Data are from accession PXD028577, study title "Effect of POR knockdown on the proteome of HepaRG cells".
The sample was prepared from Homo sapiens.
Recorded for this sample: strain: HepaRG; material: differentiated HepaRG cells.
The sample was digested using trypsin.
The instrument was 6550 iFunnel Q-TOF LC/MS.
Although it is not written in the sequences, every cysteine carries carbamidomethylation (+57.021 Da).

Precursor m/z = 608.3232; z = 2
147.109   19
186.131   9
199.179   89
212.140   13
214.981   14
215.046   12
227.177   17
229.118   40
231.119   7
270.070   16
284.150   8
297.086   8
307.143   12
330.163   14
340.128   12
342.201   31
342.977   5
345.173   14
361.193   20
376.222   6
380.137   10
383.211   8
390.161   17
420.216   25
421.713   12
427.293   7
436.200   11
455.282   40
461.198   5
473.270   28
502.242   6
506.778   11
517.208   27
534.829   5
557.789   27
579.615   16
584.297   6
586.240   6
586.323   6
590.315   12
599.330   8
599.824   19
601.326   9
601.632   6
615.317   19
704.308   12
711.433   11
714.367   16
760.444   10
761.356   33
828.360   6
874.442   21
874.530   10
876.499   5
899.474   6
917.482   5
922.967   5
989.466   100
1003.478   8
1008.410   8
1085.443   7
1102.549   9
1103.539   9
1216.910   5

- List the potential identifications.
  LIDLCQPTQK
Assignment confidence: near certain

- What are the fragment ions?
  y3+ = 376.222 | y4+ = 473.270 | y5+ = 601.326 | y6+ = 761.356 | y7+ = 874.442 | y8+ = 989.466 | y9+ = 1102.549 | b2+ = 227.177 | b3+ = 342.201 | b4+ = 455.282 | b5+ = 615.317 | y5-NH3+ = 584.297 | a2+ = 199.179 | int. ID = 229.118 | int. DLCQ = 517.208

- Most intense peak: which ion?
  The identity of the m/z 989.466 peak is y8+: the last 8 residues (DLCQPTQK), charge 1+.

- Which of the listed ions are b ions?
  b2, b3, b4 and b5.

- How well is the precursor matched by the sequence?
  We calculate m/z 608.3237, so the error is -0.9 ppm.